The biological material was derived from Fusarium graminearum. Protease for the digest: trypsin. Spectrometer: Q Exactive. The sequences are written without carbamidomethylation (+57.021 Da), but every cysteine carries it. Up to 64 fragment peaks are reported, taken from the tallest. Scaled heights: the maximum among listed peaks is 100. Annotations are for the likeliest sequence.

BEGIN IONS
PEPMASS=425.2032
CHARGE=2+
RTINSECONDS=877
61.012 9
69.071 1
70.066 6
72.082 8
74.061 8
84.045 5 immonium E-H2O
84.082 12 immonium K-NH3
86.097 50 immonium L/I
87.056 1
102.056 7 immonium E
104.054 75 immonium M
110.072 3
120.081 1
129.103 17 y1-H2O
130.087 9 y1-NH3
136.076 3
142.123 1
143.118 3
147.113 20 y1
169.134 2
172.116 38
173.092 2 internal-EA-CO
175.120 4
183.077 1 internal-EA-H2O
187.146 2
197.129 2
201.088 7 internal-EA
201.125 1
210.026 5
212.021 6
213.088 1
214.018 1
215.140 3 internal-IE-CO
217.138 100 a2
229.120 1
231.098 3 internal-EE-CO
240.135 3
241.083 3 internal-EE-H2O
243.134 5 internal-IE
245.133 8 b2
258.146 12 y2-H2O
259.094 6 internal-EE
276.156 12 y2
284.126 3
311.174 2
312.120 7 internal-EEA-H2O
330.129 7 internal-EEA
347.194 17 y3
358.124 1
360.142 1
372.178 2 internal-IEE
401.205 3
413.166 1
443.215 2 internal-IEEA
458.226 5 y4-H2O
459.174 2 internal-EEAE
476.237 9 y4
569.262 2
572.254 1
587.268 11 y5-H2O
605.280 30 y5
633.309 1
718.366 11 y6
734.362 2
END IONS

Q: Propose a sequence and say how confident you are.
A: MIEEAEK (high)